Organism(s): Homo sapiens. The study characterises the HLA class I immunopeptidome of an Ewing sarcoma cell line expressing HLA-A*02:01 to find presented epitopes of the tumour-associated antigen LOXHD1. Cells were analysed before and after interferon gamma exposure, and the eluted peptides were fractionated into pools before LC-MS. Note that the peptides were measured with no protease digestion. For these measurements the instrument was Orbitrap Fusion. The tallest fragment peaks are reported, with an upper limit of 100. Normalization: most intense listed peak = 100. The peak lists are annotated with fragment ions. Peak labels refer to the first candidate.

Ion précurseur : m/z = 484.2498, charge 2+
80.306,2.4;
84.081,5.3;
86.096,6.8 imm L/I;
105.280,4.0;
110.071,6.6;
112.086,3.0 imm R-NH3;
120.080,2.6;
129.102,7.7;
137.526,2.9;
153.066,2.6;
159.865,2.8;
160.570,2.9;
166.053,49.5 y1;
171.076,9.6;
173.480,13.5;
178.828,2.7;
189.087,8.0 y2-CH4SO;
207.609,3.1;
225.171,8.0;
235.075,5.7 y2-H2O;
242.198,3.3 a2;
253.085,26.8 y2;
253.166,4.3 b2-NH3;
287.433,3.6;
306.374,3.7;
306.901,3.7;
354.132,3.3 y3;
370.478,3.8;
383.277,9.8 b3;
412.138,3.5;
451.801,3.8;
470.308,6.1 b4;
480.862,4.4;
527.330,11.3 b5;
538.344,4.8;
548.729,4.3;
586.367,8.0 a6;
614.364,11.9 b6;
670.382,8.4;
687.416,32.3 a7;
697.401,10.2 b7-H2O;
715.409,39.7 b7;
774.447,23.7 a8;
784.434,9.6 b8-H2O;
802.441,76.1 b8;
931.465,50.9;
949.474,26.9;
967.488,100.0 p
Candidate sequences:
1. RLLSGSTSM[Oxidation]: 99%
Molecular formula: C38H70N12O15S
Calculated mass: 966.4804 Da
Mass error: +4.8 ppm
Share of listed intensity explained: 69%
Backbone bonds with an ion: 6 of 8
Protein's organism: Homo sapiens
Measured neutral mass: 966.485 Da
Stretches of unproven order: R1-L3